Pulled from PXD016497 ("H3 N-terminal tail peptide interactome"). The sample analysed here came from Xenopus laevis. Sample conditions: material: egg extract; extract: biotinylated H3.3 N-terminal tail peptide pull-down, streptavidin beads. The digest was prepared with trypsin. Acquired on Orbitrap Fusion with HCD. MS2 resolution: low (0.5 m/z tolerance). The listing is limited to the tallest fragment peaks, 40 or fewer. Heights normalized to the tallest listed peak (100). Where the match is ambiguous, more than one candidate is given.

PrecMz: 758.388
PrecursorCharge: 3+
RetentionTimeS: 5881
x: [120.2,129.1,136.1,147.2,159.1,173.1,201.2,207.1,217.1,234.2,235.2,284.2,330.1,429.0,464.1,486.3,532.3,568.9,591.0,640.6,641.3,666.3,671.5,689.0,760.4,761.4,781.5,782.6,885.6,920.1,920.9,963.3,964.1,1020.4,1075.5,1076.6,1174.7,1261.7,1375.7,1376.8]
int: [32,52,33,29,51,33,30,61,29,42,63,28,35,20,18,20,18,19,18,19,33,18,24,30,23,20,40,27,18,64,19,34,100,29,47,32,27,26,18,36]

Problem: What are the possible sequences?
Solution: FSLSGGYWNSVSDIAKDLVSK
Conf.: 99%
Next best: none found

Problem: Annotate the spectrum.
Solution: 120.2 = imm F; 129.1 = y1-H2O; 136.1 = imm Y; 147.2 = y1; 159.1 = imm W; 207.1 = a2; 217.1 = b2-H2O or y2-NH3; 234.2 = y2; 235.2 = b2; 330.1 = b3-H2O; 532.3 = b6-NH3; 591.0 = b11-H2O++; 671.5 = y6-H2O; 760.4 = y7; 781.5 = y14++; 920.1 = y17++; 963.3 = y18++; 1020.4 = y19++ or b19++; 1075.5 = y10; 1076.6 = y10 iso1; 1174.7 = y11; 1261.7 = y12; 1375.7 = y13

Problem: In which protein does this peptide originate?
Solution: Ribosomal protein S6 kinase (rps6ka3.L, Q9PTN1), residues 634 to 654.

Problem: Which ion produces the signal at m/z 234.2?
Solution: m/z 234.2 is y2: the last 2 residues (SK), charge 1+.